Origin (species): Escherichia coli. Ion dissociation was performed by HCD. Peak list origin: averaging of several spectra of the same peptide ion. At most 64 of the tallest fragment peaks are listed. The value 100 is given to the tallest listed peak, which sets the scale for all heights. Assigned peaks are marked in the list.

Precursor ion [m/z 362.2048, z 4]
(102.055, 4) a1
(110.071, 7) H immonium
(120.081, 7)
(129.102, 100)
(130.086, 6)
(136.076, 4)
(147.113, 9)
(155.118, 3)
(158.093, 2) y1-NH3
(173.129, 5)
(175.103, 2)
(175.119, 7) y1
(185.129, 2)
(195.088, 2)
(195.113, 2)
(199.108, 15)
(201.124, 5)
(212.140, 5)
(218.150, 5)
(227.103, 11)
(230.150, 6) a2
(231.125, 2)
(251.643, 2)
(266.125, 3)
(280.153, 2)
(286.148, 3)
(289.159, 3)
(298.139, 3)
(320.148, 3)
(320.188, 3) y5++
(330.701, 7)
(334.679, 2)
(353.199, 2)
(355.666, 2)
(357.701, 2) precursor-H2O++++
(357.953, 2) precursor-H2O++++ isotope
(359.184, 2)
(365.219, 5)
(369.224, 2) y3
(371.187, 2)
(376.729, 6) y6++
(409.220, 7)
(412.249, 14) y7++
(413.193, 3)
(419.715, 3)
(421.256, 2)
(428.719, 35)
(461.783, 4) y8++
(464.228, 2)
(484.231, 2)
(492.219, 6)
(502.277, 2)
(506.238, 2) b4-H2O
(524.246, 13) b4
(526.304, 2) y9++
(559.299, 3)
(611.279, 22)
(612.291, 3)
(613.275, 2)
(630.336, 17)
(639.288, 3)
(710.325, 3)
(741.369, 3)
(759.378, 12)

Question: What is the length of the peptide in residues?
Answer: It has 12 residues.

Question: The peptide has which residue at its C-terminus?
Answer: It is arginine (R).

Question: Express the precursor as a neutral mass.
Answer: Subtract 1.00728 from the m/z and multiply the result by 4: 1444.790 Da.

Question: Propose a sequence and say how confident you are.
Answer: EKHEVALNRPPR (confident)

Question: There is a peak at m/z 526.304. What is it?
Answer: The ion y9++ accounts for m/z 526.304: the last 9 residues (EVALNRPPR), charge 2+.

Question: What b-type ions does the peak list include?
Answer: b4.

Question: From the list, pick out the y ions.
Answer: y1, y3, y5, y6, y7, y8 and y9.